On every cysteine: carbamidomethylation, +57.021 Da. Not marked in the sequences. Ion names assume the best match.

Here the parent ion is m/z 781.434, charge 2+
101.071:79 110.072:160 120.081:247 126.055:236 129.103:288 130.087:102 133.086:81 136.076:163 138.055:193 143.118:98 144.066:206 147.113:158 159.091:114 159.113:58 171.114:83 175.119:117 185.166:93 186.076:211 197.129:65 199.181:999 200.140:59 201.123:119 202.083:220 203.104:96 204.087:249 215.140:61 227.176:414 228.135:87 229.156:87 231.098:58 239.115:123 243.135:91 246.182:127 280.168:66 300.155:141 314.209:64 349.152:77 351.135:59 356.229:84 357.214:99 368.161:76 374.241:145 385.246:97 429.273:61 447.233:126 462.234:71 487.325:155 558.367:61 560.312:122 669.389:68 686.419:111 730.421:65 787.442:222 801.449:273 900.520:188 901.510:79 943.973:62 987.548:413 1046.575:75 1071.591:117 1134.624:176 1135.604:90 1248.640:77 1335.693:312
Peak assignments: y1 +K at 147.113; y2 +V at 246.182; y3 +Q at 374.241; y4 +L at 487.325; y5 +A at 558.367; y6 +Q at 686.419; y7 +D at 801.449; y8 +V at 900.520; y9 +S at 987.548; y10 +F at 1134.624; y12 +SN at 1335.693; b2 +II at 227.176; b3 +S at 314.209; y1-H2O at 129.103; y1-NH3 at 130.087; y2-NH3 at 229.156; y3-H2O at 356.229; y3-NH3 at 357.214; y6-NH3 at 669.389; a2 at 199.181; internal QV-CO at 200.140; internal IS at 201.123; internal SN at 202.083; internal QV at 228.135; internal SNF at 349.152; internal ISNF at 462.234; imm. Q at 101.071; imm. F at 120.081
Hits:
* IISNFSVDQALQVK	0.99
Modifications: none
Calculated monoisotopic mass: 1560.8512 Da
Explained intensity: 56%
Backbone bonds with an ion: 12 of 13
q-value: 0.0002
From protein: Adenylosuccinate lyase (AXG93_2752s1670, A0A176VV32)
Taxon: Marchantia polymorpha
Residues whose order the peaks leave open: none

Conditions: The origin of the sample is Marchantia polymorpha. Proteolysis: trypsin. Instrument: Q Exactive; fragmentation: HCD.